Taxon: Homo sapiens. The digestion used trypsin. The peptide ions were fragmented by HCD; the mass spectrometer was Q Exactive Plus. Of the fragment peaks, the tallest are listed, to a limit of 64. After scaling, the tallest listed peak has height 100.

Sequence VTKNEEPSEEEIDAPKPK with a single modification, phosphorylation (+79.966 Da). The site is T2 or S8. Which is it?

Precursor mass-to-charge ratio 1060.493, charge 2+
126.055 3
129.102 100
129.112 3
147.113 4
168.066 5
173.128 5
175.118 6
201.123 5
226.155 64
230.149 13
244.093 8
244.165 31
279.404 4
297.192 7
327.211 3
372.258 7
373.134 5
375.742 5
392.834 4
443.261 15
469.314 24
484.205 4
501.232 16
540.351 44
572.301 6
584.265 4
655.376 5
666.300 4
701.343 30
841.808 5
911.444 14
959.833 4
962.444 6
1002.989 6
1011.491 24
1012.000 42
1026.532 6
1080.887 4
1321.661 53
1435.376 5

The position is S8, as in VTKNEEPS[Phospho]EEEIDAPKPK. When tested against b_4 at 443.261, b_5 at 572.301 and b_6 at 701.343, the placement at S8 holds and the placement at T2 does not.

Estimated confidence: near certain, 99%
Annotation: 129.102 is y_1-H2O | 147.113 is y_1 | 173.128 is a_2 | 201.123 is b_2 | 226.155 is y_2-H2O | 230.149 is internal-TK | 244.093 is internal-NE | 244.165 is y_2 | 297.192 is internal-APK | 372.258 is y_3 | 373.134 is internal-NEE | 443.261 is b_4 | 469.314 is y_4 | 501.232 is internal-KNEE | 540.351 is y_5 | 572.301 is b_5 | 655.376 is y_6 | 701.343 is b_6 | 911.444 is y_16-H3PO4++ | 1011.491 is prec-H3PO4++ | 1012.000 is prec-H3PO4++ isotope | 1026.532 is y_9 | 1321.661 is y_12-H3PO4